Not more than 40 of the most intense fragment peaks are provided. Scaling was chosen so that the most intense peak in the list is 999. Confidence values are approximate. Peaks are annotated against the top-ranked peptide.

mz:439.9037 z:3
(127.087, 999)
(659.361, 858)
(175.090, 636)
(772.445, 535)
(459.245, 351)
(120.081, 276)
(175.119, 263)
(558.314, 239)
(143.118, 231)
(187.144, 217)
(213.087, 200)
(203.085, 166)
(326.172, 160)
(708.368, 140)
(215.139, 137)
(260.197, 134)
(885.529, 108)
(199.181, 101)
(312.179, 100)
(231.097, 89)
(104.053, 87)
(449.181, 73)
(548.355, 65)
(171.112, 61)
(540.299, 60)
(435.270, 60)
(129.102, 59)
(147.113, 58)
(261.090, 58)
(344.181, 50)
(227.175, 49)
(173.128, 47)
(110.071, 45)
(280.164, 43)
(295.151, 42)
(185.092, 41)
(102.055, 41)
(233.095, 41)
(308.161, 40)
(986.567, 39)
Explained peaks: 175.119 [y1+ +R], 312.179 [y2+ +H], 459.245 [y3+ +F], 558.314 [y4+ +V], 659.361 [y5+ +T], 772.445 [y6+ +I], 885.529 [y7+ +L], 986.567 [y8+ +T], 203.085 [b2+ +AM], 295.151 [y2-NH3+], 540.299 [y4-H2O+], 175.090 [a2+], 187.144 [int TL-CO], 199.181 [int LI-CO], 213.087 [int ET-H2O], 215.139 [int TL], 227.175 [int LI], 231.097 [int ET], 233.095 [int ME-CO], 261.090 [int ME], 326.172 [int ETL-H2O], 344.181 [int ETL], 102.055 [E immonium], 104.053 [M immonium], 110.071 [H immonium], 120.081 [F immonium]
Sequence: AMETLITVFHR
Probability: 0.99
Mods: none
Monoisotopic mass: 1316.6911 Da
Mass error: -1.4 ppm
Explained intensity: 71%
Bond coverage: 9 of 10
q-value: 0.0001
Source protein: Protein S100 (s100a10b, Q7ZVA4)
Protein's organism: Danio rerio

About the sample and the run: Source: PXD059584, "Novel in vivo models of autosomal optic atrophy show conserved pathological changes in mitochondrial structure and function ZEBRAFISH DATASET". Species of origin: Danio rerio. Experimental condition: material: larval heads. The digestion used trypsin. Instrument of acquisition: Q Exactive. Multiply charged fragments may be listed at their singly charged m/z, since the data were charge-deconvoluted.